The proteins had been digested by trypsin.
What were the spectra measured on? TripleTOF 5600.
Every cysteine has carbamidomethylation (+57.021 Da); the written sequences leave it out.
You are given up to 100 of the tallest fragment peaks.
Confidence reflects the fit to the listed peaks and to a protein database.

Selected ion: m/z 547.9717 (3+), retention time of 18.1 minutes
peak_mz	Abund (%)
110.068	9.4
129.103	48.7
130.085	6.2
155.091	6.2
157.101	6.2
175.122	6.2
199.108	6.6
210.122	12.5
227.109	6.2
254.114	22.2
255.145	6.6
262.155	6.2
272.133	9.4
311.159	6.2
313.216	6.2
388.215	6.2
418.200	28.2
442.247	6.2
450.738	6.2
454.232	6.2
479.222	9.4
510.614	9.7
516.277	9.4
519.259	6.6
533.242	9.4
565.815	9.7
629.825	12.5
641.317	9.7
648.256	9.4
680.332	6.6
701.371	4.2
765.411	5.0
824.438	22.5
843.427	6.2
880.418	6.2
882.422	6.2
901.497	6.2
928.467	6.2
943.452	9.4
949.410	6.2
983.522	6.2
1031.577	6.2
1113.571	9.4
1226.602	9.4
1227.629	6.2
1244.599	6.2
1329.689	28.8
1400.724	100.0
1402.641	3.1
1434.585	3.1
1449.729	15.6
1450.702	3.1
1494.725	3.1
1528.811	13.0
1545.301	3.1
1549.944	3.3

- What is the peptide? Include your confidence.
  * LKAAQVATGIRDNER: confident, 99%

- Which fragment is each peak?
  175.122 is y1, 418.200 is y3, 533.242 is y4, 629.825 is y11²⁺, 1329.689 is y12, 1400.724 is y13, 1528.811 is y14, 943.452 is y8-NH3, 1113.571 is y10-NH3

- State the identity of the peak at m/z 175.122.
  m/z 175.122 = y1; the last residue (R), charge 1+.